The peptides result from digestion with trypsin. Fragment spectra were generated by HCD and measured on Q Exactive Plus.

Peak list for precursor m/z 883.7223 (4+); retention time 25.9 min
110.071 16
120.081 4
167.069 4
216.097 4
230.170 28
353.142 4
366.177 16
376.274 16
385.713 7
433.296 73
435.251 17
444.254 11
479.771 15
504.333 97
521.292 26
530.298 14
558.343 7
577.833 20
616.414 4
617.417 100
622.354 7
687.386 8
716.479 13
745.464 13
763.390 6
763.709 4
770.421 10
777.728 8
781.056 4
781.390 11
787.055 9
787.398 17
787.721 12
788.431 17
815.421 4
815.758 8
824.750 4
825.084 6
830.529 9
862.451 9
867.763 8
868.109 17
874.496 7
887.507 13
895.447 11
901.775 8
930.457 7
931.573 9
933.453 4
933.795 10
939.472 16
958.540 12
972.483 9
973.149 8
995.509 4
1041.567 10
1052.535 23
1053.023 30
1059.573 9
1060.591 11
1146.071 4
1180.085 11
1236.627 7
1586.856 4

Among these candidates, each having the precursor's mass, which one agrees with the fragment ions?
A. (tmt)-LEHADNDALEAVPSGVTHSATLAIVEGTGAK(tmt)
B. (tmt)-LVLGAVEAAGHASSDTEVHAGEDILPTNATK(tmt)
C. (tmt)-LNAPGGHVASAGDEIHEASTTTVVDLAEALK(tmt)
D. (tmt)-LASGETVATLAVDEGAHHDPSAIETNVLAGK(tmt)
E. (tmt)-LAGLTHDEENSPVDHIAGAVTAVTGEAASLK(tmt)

D fits best. Matched fragment ions of the b and y series: 2 for A, 3 for B, 2 for C, 24 for D and 1 for E.

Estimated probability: 99%
Assigned peaks:
* 376.27 = y1
* 433.30 = y2
* 504.33 = y3
* 617.42 = y4
* 716.48 = y5
* 830.53 = y6
* 931.57 = y7
* 787.40 = y21+++
* 558.34 = b4
* 687.39 = b5
* 788.43 = b6
* 887.51 = b7
* 958.54 = b8
* 1059.57 = b9
* 1586.86 = b14
* 1052.54 = b19++
* 763.39 = b21+++
* 1180.09 = b22++
* 787.06 = b22+++
* 1236.63 = b23++
* 824.75 = b23+++
* 867.76 = b24+++
* 939.47 = b26+++
* 972.48 = b27+++
* 770.42 = b6-H2O
* 1041.57 = b9-H2O
* 216.10 = internal TN
* 110.07 = H immonium
* 230.17 = tag ion
* 825.08 = b23+++ isotope